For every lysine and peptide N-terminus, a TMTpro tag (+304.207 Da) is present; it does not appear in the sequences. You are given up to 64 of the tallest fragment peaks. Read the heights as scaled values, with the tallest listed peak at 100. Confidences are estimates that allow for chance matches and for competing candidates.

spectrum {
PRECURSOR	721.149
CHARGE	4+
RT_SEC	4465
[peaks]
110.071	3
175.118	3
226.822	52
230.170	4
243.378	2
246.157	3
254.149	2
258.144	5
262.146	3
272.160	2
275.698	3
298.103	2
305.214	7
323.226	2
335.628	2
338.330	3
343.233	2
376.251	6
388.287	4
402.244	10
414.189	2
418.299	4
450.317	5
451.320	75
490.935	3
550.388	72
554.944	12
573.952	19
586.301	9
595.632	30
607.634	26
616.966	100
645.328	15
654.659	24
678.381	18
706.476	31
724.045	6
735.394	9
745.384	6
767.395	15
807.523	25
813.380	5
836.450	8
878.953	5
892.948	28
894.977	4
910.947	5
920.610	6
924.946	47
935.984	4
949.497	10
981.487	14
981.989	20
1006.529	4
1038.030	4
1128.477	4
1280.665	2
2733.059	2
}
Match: AM(ox)VVDQFREHEGEIITGVVK [0.99]
PTMs: oxidation on M2
Calculated mass: 2880.5665 Da
Explained intensity: 63%
Bond coverage: 11 of 19
Precursor neutral mass: 2880.567 Da
Identified fragments:
y1: 451.320
y2: 550.388
y2 2+: 275.698
y4: 706.476
y5: 807.523
y6: 920.610
b1: 376.251
b5: 836.450
b10 2+: 767.395
b11 3+: 554.944
b12 3+: 573.952
b13 2+: 924.946
b13 3+: 616.966
b14 2+: 981.487
b14 3+: 654.659
b15 2+: 1038.030
int(ITG-H2O): 254.149
int(TGV): 258.144
int(ITG): 272.160
imm H: 110.071
whole tag: 305.214
b14 2+ isotope: 981.989

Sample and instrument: Protein cleavage by trypsin. Spectrometer: Orbitrap Fusion Lumos.